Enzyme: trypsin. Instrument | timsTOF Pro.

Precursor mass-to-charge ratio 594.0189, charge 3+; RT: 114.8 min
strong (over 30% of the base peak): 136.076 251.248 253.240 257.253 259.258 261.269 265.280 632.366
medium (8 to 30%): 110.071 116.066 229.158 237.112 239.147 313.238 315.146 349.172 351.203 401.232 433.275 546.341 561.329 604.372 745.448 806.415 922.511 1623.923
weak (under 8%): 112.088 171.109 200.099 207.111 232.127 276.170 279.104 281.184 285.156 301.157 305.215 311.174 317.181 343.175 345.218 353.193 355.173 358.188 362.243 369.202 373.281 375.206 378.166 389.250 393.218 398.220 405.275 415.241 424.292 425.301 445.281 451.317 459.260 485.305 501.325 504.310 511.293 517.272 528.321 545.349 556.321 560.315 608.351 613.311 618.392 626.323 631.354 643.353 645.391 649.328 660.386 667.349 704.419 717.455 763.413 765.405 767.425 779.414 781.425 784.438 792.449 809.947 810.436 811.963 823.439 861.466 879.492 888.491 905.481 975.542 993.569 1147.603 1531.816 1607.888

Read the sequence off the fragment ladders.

The precursor appears at m/z 594.0189 with charge 3+; its neutral mass is 1779.035 Da.

y series, C-terminal residue first, counted from water plus a proton (19.018):
y ion 545.349: +526.331 = unidentified residues
y ion 660.386: +115.037 = D
y ion 823.439: +163.053 = Y
y ion 922.511: +99.072 = V
From the last y ion to the whole peptide (MH+): 857.53 = unidentified residues

b ladder from the N-terminus, baseline proton = 1.007:
b1 362.243: +361.236 = G with the terminal +304.21
b2 433.275: +71.032 = A
b3 504.310: +71.035 = A
b4 561.329: +57.019 = G
b5 632.366: +71.037 = A
b6 745.448: +113.082 = L/I

From b 745.448, y 922.511 and the neutral mass: 113.09 = L/I

Result: (tmtpro)-GAAGALLVYD[gap 526.331], incomplete where a mass is shown. Each L may be isoleucine.

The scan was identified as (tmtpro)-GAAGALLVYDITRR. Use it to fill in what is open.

526.331 Da is ITRR, whose residues add up to 526.334.
Calculated mass 1779.033 Da; observed 1779.035 Da.

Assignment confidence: high, 99%
Explained peaks:
112.088 → imm. R-17
136.076 → imm. Y
305.215 → cleaved tag
362.243 → b1
405.275 → a2
415.241 → y3-17
433.275 → b2
504.310 → b3
528.321 → y4-17
545.349 → y4
561.329 → b4
604.372 → a5
632.366 → b5
643.353 → y5-17
660.386 → y5
717.455 → a6
745.448 → b6
806.415 → y6-17
823.439 → y6
905.481 → y7-17
922.511 → y7